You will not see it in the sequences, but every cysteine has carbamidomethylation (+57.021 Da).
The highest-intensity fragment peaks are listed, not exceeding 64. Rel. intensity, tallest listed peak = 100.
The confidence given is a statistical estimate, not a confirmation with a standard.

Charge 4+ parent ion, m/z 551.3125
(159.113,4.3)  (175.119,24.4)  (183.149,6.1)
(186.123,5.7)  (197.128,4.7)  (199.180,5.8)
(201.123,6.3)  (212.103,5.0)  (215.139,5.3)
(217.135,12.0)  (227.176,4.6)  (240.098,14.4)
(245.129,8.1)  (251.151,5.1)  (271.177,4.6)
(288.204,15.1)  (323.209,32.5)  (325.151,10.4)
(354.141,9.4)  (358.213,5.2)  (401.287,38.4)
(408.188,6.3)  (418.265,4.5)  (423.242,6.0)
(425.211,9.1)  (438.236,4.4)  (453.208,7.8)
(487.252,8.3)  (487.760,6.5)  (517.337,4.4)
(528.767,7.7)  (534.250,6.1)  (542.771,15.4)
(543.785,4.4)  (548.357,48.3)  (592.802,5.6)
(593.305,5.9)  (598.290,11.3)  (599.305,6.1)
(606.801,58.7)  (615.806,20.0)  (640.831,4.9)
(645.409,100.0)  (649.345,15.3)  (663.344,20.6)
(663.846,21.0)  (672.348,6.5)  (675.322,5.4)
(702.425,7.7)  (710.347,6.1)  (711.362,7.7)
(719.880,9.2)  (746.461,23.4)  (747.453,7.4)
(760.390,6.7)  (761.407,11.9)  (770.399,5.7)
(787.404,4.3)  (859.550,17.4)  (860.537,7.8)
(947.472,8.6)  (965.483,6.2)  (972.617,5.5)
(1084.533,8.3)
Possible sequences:
1. EQNVLHMLHQILTPFLLR (99%)
Mods: none
Chemical formula: C101H164N28O25S
Precursor error: +3.0 ppm
Bonds covered: 9 of 17
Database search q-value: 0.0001
Taxon: Homo sapiens
Order not fixed by the main ion series: E1-L8, H9-Q10
Peak labels: y1 = 175.119, internal-LT-H2O = 197.128, internal-IL-CO = 199.180, internal-LT = 215.139, internal-PF-CO = 217.135, internal-IL = 227.176, b2-H2O = 240.098, internal-PF = 245.129, internal-LH = 251.151, y2-NH3 = 271.177, y2 = 288.204, y5++ = 323.209, b3-H2O = 354.141, internal-PFL = 358.213, y3 = 401.287, b4-H2O = 453.208, b9-H2O++ = 542.771, y4 = 548.357, b10-H2O++ = 606.801, b10++ = 615.806, y5 = 645.409, b11-H2O++ = 663.344, b11-H2O++ isotope = 663.846, b11++ = 672.348, b12-H2O++ = 719.880, y6 = 746.461, y7 = 859.550, b8-H2O = 947.472, b8 = 965.483, y8 = 972.617, b9-H2O = 1084.533

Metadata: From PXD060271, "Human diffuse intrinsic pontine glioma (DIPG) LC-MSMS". The sample was taken from Homo sapiens. The sample: material: cells; extract: anti-Flag immunoprecipitation. Proteolytic enzyme: trypsin. The peptide ions were fragmented by HCD; the mass spectrometer was Q Exactive HF.